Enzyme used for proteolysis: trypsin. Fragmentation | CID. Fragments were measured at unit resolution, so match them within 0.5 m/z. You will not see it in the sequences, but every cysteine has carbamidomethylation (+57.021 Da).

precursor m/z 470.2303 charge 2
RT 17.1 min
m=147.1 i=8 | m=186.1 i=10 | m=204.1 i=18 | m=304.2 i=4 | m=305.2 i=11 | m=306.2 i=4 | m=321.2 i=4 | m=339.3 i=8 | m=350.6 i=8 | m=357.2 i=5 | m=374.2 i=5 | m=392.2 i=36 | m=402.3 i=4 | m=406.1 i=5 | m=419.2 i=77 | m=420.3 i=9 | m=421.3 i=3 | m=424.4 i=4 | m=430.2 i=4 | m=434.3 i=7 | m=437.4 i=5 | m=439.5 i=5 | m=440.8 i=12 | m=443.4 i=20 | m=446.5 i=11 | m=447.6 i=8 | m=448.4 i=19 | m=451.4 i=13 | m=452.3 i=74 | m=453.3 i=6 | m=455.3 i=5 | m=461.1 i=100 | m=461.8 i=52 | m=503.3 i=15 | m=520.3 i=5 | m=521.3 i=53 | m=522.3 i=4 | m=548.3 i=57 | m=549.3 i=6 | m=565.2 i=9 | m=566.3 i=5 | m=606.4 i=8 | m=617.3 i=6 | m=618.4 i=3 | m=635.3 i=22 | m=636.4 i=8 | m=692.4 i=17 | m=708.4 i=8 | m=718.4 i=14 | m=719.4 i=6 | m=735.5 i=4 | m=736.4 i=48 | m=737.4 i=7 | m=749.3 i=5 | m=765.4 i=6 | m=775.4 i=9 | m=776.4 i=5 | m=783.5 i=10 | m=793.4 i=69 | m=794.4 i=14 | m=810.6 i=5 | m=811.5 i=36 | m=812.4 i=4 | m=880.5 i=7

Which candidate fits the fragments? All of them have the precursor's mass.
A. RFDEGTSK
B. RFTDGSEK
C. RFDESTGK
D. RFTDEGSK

C
Matching the b and y ions to the spectrum gives 9 for A, 8 for B, 12 for C and 8 for D.

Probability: 0.99
What each peak is: 461.1 -> precursor-H2O^2, 419.2 -> b3, 793.4 -> b7, 548.3 -> b4, 521.3 -> y5, 736.4 -> b6, 392.2 -> y4, 635.3 -> b5, 204.1 -> y2, 503.3 -> y5-H2O, 718.4 -> b6-H2O, 794.4 -> b7 13C, 305.2 -> y3, 783.5 -> y7, 186.1 -> y2-H2O, 420.3 -> b3 13C, 775.4 -> b7-H2O, 636.4 -> y6, 147.1 -> y1, 708.4 -> a6, 737.4 -> b6 13C, 549.3 -> b4 13C, 617.3 -> b5-H2O, 520.3 -> a4, 374.2 -> y4-H2O, 304.2 -> b2, 522.3 -> y5 13C, 402.3 -> b3-NH3